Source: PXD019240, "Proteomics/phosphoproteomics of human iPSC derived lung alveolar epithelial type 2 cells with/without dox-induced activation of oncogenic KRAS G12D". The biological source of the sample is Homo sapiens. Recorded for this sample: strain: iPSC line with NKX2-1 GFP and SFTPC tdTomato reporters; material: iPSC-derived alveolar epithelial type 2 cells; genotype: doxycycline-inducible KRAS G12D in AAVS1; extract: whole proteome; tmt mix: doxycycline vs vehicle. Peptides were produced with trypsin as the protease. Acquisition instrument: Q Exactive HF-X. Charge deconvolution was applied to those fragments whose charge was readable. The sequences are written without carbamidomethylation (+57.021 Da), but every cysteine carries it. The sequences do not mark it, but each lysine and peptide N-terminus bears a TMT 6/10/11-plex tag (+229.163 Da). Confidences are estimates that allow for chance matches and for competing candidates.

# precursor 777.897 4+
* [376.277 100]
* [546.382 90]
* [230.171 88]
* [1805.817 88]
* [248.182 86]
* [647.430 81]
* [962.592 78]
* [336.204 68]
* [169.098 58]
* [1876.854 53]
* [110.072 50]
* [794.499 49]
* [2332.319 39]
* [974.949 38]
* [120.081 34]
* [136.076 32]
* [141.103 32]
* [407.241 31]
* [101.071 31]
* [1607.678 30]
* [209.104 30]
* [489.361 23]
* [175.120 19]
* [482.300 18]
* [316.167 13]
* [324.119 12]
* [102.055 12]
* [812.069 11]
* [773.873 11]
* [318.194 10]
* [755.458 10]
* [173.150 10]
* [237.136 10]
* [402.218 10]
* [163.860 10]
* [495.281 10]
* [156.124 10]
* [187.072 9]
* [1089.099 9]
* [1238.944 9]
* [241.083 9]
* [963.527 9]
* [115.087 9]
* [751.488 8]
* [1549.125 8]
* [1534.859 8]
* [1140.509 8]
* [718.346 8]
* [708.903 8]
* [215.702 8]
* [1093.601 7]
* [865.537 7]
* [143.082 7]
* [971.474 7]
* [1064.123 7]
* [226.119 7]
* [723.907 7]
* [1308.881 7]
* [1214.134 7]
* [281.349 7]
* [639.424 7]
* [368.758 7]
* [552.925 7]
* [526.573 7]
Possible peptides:
1. VVHASGDASYSAGDSGDAAAQPAFTGIK (90%)
Modified residues: only the fixed ones | Share of listed intensity explained: 62% | Backbone bonds with an ion: 10 of 27 | Source protein: Band 4.1-like protein 3 (EPB41L3, Q9Y2J2) | Protein positions: 863-890 | Protein's organism: Homo sapiens | Order taken from the database: V1-D14, S15-D17, A19-Q21
Assignments:
376.277 → y1
546.382 → y3
230.171 → intact tag
1805.817 → b17
647.430 → y4
962.592 → y7
169.098 → PA internal
1876.854 → b18
110.072 → immonium H
794.499 → y5
120.081 → immonium F
136.076 → immonium Y
141.103 → PA-CO internal
101.071 → immonium Q
209.104 → HA internal
489.361 → y2
316.167 → PAF internal
773.873 → b14^2+
237.136 → VH internal
187.072 → DA internal
115.087 → AA-CO internal
865.537 → y6
143.082 → AA internal
226.119 → QP internal